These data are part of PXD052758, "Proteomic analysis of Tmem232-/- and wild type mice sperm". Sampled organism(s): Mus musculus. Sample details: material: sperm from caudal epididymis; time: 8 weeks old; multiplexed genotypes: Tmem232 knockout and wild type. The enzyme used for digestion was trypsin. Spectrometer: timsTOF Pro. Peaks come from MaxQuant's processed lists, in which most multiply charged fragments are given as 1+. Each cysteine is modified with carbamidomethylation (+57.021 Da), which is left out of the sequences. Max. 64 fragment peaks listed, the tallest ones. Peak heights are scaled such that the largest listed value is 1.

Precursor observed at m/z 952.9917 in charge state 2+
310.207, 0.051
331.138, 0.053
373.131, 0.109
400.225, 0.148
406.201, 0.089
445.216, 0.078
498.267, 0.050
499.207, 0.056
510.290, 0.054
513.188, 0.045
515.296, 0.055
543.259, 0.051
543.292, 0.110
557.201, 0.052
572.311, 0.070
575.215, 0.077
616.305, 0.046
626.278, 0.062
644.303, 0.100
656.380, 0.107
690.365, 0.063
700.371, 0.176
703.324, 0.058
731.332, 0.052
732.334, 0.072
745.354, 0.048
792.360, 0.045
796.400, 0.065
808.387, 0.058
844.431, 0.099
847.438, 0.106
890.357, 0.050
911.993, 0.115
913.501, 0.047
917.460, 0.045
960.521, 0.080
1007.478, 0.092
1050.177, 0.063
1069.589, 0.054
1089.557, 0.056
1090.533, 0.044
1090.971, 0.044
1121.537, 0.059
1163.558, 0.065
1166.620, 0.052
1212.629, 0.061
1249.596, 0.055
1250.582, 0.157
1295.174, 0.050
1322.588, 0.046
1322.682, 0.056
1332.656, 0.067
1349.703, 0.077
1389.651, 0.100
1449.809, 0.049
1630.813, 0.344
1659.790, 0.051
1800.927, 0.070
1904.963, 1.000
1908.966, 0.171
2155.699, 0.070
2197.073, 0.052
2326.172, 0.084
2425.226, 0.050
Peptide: LMAQVLCELFQTAPQR
Certainty: high
PTMs: only the fixed ones | Molecular formula: C83H137N23O24S2 | Theoretical neutral mass: 1903.9648 Da | Precursor mass error: +2.1 ppm | Matched intensity: 35% | Cleavages seen: 8 of 15 | Measured neutral mass: 1903.969 Da | Order not shown by the fragments: L1-V5, T12-A13, P14-R16
Fragment annotation:
310.207, 0.051 <?>
331.138, 0.053 <?>
373.131, 0.109 <?>
400.225, 0.148 <y3>
406.201, 0.089 <?>
445.216, 0.078 <?>
498.267, 0.050 <?>
499.207, 0.056 <?>
510.290, 0.054 <?>
513.188, 0.045 <?>
515.296, 0.055 <a5>
543.259, 0.051 <?>
543.292, 0.110 <b5>
557.201, 0.052 <?>
572.311, 0.070 <y5>
575.215, 0.077 <?>
616.305, 0.046 <y10-H2O^2+>
626.278, 0.062 <?>
644.303, 0.100 <?>
656.380, 0.107 <b6>
690.365, 0.063 <?>
700.371, 0.176 <y6>
703.324, 0.058 <?>
731.332, 0.052 <?>
732.334, 0.072 <?>
745.354, 0.048 <?>
792.360, 0.045 <?>
796.400, 0.065 <?>
808.387, 0.058 <?>
844.431, 0.099 <?>
847.438, 0.106 <y7>
890.357, 0.050 <?>
911.993, 0.115 <?>
913.501, 0.047 <?>
917.460, 0.045 <?>
960.521, 0.080 <y8>
1007.478, 0.092 <?>
1050.177, 0.063 <?>
1069.589, 0.054 <?>
1089.557, 0.056 <y9>
1090.533, 0.044 <?>
1090.971, 0.044 <?>
1121.537, 0.059 <?>
1163.558, 0.065 <?>
1166.620, 0.052 <?>
1212.629, 0.061 <?>
1249.596, 0.055 <y10>
1250.582, 0.157 <?>
1295.174, 0.050 <?>
1322.588, 0.046 <?>
1322.682, 0.056 <?>
1332.656, 0.067 <?>
1349.703, 0.077 <?>
1389.651, 0.100 <?>
1449.809, 0.049 <?>
1630.813, 0.344 <?>
1659.790, 0.051 <?>
1800.927, 0.070 <?>
1904.963, 1.000 <precursor>
1908.966, 0.171 <?>
2155.699, 0.070 <?>
2197.073, 0.052 <?>
2326.172, 0.084 <?>
2425.226, 0.050 <?>